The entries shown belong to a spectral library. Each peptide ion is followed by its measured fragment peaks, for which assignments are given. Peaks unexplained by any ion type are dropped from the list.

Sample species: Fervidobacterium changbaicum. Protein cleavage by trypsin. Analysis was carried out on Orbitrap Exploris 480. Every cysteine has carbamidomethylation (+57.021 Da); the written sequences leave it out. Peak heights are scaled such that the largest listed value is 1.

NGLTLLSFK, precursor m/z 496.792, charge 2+
Mz 120.0809 Int 0.27 imm. F, Mz 129.1019 Int 0.37 y1-H2O, Mz 130.0860 Int 0.13 y1-NH3, Mz 143.1174 Int 0.11 GL-CO internal, Mz 144.0770 Int 0.34 a2
Mz 147.1127 Int 0.37 y1, Mz 154.0612 Int 0.04 b2-H2O, Mz 171.1127 Int 0.06 GL internal, Mz 172.0716 Int 0.87 b2, Mz 173.1291 Int 0.05 LS-CO internal
Mz 187.1440 Int 0.22 LT-CO internal, Mz 197.1277 Int 0.07 LT-H2O internal, Mz 201.1232 Int 0.06 LS internal, Mz 215.1385 Int 0.32 LT internal, Mz 267.1436 Int 0.05 b3-H2O
Mz 268.1292 Int 0.13 b3-NH3, Mz 285.1558 Int 0.29 b3, Mz 294.1808 Int 0.35 y2, Mz 310.2114 Int 0.07 LTL-H2O internal, Mz 328.2224 Int 0.09 LTL internal
Mz 363.2046 Int 0.06 y3-H2O, Mz 369.1801 Int 0.09 b4-NH3, Mz 381.2137 Int 0.54 y3, Mz 415.2570 Int 0.06 TLLS internal, Mz 430.7634 Int 0.04 y8-H2O²⁺
Mz 476.2882 Int 0.06 y4-H2O, Mz 494.2965 Int 0.46 y4, Mz 607.3796 Int 0.41 y5, Mz 690.4199 Int 0.09 y6-H2O, Mz 708.4273 Int 1.00 y6
Mz 821.5108 Int 0.17 y7, Mz 878.5288 Int 0.22 y8
Chance of being right: 0.99